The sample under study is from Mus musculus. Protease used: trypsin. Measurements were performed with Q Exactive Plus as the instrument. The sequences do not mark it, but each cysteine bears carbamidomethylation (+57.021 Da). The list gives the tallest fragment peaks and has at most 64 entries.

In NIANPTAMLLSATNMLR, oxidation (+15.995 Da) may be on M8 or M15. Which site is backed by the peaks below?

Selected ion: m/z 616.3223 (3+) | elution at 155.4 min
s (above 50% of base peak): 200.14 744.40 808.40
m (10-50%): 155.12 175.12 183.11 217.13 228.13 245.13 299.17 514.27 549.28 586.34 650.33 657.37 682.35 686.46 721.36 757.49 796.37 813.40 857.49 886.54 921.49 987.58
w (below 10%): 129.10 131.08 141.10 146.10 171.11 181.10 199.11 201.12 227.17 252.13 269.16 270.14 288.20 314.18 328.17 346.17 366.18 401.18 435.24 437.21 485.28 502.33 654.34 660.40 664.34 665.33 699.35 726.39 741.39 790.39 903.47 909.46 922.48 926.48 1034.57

The location is M15: NIANPTAMLLSATNM[Oxidation]LR. The signal assigned to y5 at 650.33, y6 at 721.36 and y7 at 808.40 is compatible with M15 and not with M8.

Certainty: 99%
Annotated peaks: 171.11 = int PT-CO, 175.12 = y1, 181.10 = int PT-H2O, 183.11 = int LS-H2O, 199.11 = int PT, 200.14 = a2, 201.12 = int LS, 227.17 = int LL, 228.13 = b2, 252.13 = int PTA-H2O, 270.14 = int PTA, 288.20 = y2, 299.17 = b3, 401.18 = int PTAM, 435.24 = y3, 485.28 = y4-CH4SO, 514.27 = int PTAML, 549.28 = y4, 650.33 = y5, 657.37 = y6-CH4SO, 664.34 = b7-H2O, 665.33 = b7-NH3, 682.35 = b7, 721.36 = y6, 744.40 = y7-CH4SO, 790.39 = y7-H2O, 796.37 = b8-NH3, 808.40 = y7, 813.40 = b8, 857.49 = y8-CH4SO, 903.47 = y8-H2O, 909.46 = b9-NH3, 921.49 = y8, 926.48 = b9, 1034.57 = y9